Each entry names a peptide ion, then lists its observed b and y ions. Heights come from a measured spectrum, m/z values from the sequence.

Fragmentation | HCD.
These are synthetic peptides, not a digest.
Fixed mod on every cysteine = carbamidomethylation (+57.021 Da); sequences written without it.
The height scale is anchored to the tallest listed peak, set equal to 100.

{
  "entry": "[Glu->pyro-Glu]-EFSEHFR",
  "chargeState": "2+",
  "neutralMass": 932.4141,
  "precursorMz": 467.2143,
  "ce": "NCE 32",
  "mz": [175.119, 259.108, 294.648, 322.187, 338.164, 346.140, 459.246, 588.289, 612.241, 675.321],
  "y": [61, 16, 10, 100, 51, 18, 96, 31, 15, 51],
  "ion": ["y1+", "b2+", "y4++", "y2+", "y5++", "b3+", "y3+", "y4+", "b5+", "y5+"]
}

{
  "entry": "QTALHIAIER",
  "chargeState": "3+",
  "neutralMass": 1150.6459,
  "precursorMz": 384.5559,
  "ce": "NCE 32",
  "mz": [175.119, 304.162, 369.716, 417.246, 426.259, 461.777, 488.283, 512.301, 601.367, 738.426, 851.510],
  "y": [29, 12, 40, 24, 6, 7, 100, 1, 70, 16, 2],
  "ion": ["y1+", "y2+", "y6++", "y3+", "y7++", "y8++", "y4+", "y9++", "y5+", "y6+", "y7+"]
}

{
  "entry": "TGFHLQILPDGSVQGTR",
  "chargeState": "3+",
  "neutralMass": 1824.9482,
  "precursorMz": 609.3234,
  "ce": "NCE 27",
  "mz": [175.119, 333.188, 342.677, 399.219, 443.204, 455.761, 458.728, 461.247, 515.270, 556.288, 560.315, 647.347, 684.346, 704.369, 797.430, 819.396, 910.515, 916.448, 1029.532, 1266.648],
  "y": [1, 6, 5, 8, 2, 4, 65, 12, 4, 5, 4, 3, 27, 20, 66, 17, 30, 100, 1, 1],
  "ion": ["y1+", "y3+", "b6++", "b7++", "b4+", "b8++", "y9++", "y4+", "y10++", "b5+", "y5+", "y6+", "b6+", "y7+", "b7+", "y8+", "b8+", "y9+", "y10+", "b12+"]
}

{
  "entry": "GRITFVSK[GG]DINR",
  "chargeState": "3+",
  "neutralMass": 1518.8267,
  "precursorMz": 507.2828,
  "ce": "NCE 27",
  "mz": [175.119, 214.130, 288.169, 289.162, 337.703, 380.209, 381.219, 402.246, 423.725, 428.262, 473.259, 502.288, 517.273, 559.801, 575.330, 674.398, 759.411, 761.430, 846.443, 945.511],
  "y": [7, 2, 3, 21, 4, 26, 4, 31, 54, 13, 12, 5, 99, 8, 100, 88, 41, 34, 86, 6],
  "ion": ["y1+", "b2+", "b5++", "y2+", "b6++", "y5++", "b7++", "y3+", "y6++", "b4+", "y7++", "b8++", "y4+", "b9++", "b5+", "b6+", "y5+", "b7+", "y6+", "y7+"]
}

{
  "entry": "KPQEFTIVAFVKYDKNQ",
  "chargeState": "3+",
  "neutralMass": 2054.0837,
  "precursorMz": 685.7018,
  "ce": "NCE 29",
  "mz": [147.076, 195.111, 226.155, 261.119, 354.214, 389.214, 398.203, 422.732, 447.738, 472.266, 483.256, 504.241, 507.785, 521.272, 556.790, 581.319, 606.325, 630.325, 630.853, 667.305, 731.372, 776.432, 795.400, 833.946, 844.456, 851.446, 894.468, 897.993, 915.475, 943.525, 955.015, 964.002, 1014.562, 1041.536, 1112.573, 1161.630, 1211.642, 1260.699],
  "y": [100, 3, 13, 29, 4, 12, 21, 8, 15, 26, 6, 18, 22, 12, 13, 15, 4, 8, 4, 58, 45, 12, 67, 17, 84, 18, 25, 28, 20, 40, 24, 24, 55, 22, 26, 27, 10, 20],
  "ion": ["y1+", "y3++", "b2+", "y2+", "b3+", "y3+", "y6++", "b7++", "y7++", "b8++", "b4+", "y4+", "b9++", "y8++", "y9++", "b10++", "y10++", "b5+", "b11++", "y5+", "b6+", "b13++", "y6+", "b14++", "b7+", "y14++", "y7+", "b15++", "y15++", "b8+", "b16++", "y16++", "b9+", "y8+", "y9+", "b10+", "y10+", "b11+"]
}

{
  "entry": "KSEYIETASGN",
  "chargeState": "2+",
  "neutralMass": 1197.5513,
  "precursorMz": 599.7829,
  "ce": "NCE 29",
  "mz": [133.061, 190.082, 216.134, 277.114, 345.177, 348.151, 375.687, 426.211, 449.199, 461.729, 505.245, 508.240, 578.242, 621.324, 691.326, 750.367, 851.415, 922.452, 1009.484, 1066.505],
  "y": [100, 59, 3, 57, 8, 16, 2, 5, 17, 1, 3, 12, 14, 39, 4, 28, 20, 37, 27, 19],
  "ion": ["y1+", "y2+", "b2+", "y3+", "b3+", "y4+", "b6++", "b7++", "y5+", "b8++", "b9++", "b4+", "y6+", "b5+", "y7+", "b6+", "b7+", "b8+", "b9+", "b10+"]
}